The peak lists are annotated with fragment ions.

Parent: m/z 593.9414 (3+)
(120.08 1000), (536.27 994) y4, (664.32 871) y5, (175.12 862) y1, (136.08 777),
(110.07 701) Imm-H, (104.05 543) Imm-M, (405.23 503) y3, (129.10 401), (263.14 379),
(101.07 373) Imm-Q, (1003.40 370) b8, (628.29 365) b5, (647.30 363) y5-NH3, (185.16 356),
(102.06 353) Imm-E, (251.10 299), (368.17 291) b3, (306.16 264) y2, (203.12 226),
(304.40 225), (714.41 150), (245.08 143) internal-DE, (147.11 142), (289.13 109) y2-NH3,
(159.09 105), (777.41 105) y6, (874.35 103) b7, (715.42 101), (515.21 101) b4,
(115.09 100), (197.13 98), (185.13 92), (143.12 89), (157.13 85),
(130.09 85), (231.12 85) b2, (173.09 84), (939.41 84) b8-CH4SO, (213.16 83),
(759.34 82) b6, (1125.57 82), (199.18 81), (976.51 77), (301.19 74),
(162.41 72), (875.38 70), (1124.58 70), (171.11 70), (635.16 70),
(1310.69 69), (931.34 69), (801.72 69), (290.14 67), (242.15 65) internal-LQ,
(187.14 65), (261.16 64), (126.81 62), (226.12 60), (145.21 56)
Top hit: MVHM[Oxidation]LMDELQMVMR
Confidence in the match: near certain
Modifications: oxidation on M4
Chemical formula: C73H126N20O21S5
Explained intensity: 56%
Backbone bonds with an ion: 12 of 13
Precursor neutral mass: 1778.802 Da

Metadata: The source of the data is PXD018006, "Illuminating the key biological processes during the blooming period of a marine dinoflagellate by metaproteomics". The sample was prepared from Prorocentrum donghaiense. Sample conditions: material: cells (field phytoplankton); setting: coastal sea, dinoflagellate bloom area; extract: tryptic peptides, high-pH reversed-phase fraction. Protease: trypsin. Fragmentation by HCD; spectra measured on Q Exactive HF.